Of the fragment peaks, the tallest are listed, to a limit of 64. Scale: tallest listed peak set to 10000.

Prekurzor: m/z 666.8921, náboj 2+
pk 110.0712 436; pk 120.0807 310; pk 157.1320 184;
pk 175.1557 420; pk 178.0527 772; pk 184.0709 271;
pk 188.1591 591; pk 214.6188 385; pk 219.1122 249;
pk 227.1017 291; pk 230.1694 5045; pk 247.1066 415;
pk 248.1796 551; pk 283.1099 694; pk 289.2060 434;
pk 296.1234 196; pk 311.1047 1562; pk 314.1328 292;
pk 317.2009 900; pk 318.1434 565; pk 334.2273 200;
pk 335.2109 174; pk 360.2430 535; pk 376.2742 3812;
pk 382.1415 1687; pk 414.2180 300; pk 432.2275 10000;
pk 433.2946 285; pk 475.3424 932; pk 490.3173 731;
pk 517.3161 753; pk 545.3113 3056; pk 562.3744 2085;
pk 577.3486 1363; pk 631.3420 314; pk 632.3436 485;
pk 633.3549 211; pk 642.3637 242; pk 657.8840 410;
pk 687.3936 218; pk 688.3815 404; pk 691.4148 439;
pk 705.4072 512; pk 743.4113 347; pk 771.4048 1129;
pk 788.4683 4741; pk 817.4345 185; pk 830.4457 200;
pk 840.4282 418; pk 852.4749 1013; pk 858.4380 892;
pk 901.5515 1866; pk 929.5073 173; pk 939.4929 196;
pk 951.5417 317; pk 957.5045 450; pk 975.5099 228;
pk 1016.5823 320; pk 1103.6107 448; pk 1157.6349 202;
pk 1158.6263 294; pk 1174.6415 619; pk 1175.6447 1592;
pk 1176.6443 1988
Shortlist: {"[+229.1629]-SDLPESVK[+229.1629]": "99%"}
Mass error: -0.4 ppm; Explained intensity: 65%; Bond coverage: 7 of 7
Peaks accounted for: 376.2742 y1, 475.3424 y2, 562.3744 y3, 691.4148 y4, 788.4683 y5, 901.5515 y6, 1016.5823 y7, 317.2009 b1, 432.2275 b2, 545.3113 b3, 642.3637 b4, 771.4048 b5, 858.4380 b6, 957.5045 b7, 414.2180 b2-H2O, 840.4282 b6-H2O, 939.4929 b7-H2O, 289.2060 a1, 517.3161 a3, 743.4113 a5, 830.4457 a6, 929.5073 a7, 657.8840 precursor-H2O^2, 227.1017 PE internal, 296.1234 PES-H2O internal, 314.1328 PES internal, 230.1694 whole tag

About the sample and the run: Digestion was done with trypsin.